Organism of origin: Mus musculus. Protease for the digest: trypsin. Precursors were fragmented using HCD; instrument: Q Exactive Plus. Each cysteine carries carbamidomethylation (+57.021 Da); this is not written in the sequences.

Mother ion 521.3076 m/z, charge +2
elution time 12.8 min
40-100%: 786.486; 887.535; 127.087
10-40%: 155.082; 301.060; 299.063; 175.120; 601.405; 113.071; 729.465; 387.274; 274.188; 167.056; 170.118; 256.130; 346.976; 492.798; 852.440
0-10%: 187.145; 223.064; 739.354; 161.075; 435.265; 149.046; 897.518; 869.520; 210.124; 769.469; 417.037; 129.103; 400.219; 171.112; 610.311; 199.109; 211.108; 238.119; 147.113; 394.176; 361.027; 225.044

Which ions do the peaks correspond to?
175.120: y1 +R; 274.188: y2 +V; 387.274: y3 +L; 601.405: y4 +K(hib); 729.465: y5 +Q; 786.486: y6 +G; 887.535: y7 +T; 492.798: y8^2+ +P; 155.082: b2 +GP; 256.130: b3 +T; 869.520: y7-18; 435.265: y7-18^2+; 238.119: b3-18; 127.087: a2; 171.112: int(PT-28); 199.109: int(PT); 400.219: int(GQK(hib))

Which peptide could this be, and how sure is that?
1. GPTGQK(hib)LVR (0.90)

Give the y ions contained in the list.
y1, y2, y3, y4, y5, y6, y7 and y8.

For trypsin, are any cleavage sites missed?
No.

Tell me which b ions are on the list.
b2 and b3.

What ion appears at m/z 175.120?
The signal at m/z 175.120 corresponds to y1, namely the last residue (R), charge 1+.